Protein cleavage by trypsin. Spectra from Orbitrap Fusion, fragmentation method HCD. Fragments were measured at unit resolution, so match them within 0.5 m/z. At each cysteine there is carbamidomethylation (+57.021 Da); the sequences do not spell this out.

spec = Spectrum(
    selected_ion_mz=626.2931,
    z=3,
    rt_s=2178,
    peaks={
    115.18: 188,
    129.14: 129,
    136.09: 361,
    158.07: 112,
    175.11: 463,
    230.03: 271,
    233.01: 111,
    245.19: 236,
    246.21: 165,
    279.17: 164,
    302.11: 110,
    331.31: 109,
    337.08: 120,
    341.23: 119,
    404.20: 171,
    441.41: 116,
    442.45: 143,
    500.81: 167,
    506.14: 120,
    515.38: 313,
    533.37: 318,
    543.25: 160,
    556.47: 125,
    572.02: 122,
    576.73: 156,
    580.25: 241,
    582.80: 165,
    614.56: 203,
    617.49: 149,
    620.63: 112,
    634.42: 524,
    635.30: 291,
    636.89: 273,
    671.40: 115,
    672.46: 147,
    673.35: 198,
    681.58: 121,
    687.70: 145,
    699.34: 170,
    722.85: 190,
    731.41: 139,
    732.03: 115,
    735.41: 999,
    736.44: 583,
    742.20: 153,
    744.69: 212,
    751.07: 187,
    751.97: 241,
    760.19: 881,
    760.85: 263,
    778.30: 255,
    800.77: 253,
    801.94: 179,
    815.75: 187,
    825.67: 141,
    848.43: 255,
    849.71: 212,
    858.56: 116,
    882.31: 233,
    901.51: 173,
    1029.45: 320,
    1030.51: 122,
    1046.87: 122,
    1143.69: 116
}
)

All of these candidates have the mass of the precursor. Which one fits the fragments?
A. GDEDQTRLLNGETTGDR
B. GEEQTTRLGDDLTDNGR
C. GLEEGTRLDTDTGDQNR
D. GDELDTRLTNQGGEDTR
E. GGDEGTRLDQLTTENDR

GGDEGTRLDQLTTENDR, candidate E. Matched ions (b and y): 6 for A, 2 for B, 2 for C, 5 for D and 18 for E.

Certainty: 99%
Assignments: 115.18 b2 | 175.11 y1 | 230.03 b3 | 404.20 y3 | 442.45 b9-H2O 2+ | 515.38 b10 2+ | 533.37 y4 | 572.02 b11 2+ | 620.63 prec-H2O 3+ | 634.42 y5 | 673.35 b7 | 731.41 y12 2+ | 735.41 y6 | 736.44 y6 isotope | 751.07 y13-H2O 2+ | 760.19 y13 2+ | 848.43 y7 | 901.51 b9 or y16-H2O 2+ | 1029.45 b10 | 1030.51 b10 isotope